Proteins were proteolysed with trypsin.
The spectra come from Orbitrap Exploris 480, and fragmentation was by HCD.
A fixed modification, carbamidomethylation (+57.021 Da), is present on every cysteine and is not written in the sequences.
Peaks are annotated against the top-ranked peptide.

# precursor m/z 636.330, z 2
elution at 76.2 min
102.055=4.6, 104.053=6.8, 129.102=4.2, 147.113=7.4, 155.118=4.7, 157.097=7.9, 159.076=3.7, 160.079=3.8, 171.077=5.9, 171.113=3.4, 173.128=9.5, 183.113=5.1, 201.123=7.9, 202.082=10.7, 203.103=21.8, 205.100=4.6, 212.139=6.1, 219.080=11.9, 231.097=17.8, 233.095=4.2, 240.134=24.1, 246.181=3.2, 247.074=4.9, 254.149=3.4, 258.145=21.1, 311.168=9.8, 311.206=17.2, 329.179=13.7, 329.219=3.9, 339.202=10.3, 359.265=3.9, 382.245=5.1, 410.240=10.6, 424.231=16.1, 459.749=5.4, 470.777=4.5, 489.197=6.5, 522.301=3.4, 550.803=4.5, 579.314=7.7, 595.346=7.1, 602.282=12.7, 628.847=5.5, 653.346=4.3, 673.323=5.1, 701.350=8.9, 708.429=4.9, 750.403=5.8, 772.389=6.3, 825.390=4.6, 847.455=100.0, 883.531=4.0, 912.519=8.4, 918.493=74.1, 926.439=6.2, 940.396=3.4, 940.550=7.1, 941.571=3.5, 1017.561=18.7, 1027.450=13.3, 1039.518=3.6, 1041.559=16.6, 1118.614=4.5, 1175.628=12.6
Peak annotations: y1 = 147.113, y2 = 246.181, y5 = 595.346, y6 = 708.429, y8 = 912.519, y9 = 1041.559, b2 = 231.097, y1-H2O = 129.102, y3-H2O = 329.219, a2 = 203.103, immonium E = 102.055
Call: TEEGFIFTTVK
P(correct): 90%
Runners-up: none close
PTMs: none | Molecular formula: C59H90N12O19 | Calculated mass: 1270.6445 Da | Matched intensity: 15% | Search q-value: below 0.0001